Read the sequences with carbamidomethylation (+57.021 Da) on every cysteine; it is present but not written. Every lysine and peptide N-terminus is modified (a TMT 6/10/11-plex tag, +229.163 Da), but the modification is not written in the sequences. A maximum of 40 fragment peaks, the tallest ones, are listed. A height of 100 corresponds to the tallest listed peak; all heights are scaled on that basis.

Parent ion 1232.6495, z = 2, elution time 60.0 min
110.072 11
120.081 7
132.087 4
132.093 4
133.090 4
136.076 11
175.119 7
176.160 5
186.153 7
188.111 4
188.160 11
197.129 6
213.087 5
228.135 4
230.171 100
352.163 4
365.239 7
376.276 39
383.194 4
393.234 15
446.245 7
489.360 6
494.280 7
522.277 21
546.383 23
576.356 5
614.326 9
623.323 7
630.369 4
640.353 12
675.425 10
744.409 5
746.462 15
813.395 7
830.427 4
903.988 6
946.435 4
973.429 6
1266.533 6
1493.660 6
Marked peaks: 376.276 is y1, 489.360 is y2, 546.383 is y3, 675.425 is y4, 746.462 is y5, 393.234 is b1, 522.277 is b2, 623.323 is b3, 813.395 is b4, 973.429 is b5, 365.239 is a1, 494.280 is a2, 228.135 is internal-LN, 136.076 is imm Y, 230.171 is tag ion
Suggested sequence: YETW(kyn)CYELNLIAEGLK, 90%
Calculated mass: 2463.2761 Da
Error: +3.4 ppm
Backbone bonds with an ion: 10 of 15
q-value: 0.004
Observed mass: 2463.284 Da

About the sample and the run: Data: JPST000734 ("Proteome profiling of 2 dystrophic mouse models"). Sampled organism(s): Mus musculus. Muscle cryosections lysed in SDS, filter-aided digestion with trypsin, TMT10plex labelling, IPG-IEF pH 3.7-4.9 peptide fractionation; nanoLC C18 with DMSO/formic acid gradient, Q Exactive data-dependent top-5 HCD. Conditions of this sample: strain: C57BL/6 background; material: tibialis anterior muscle; health: mixed: healthy and Duchenne muscular dystrophy models; time: 16 weeks of age; multiplexed genotypes: wild type, mdx, mdx52 (3 mice each); fraction: IEF fraction 35. Enzyme used for proteolysis: trypsin. Note that the data were acquired on Q Exactive with HCD fragmentation.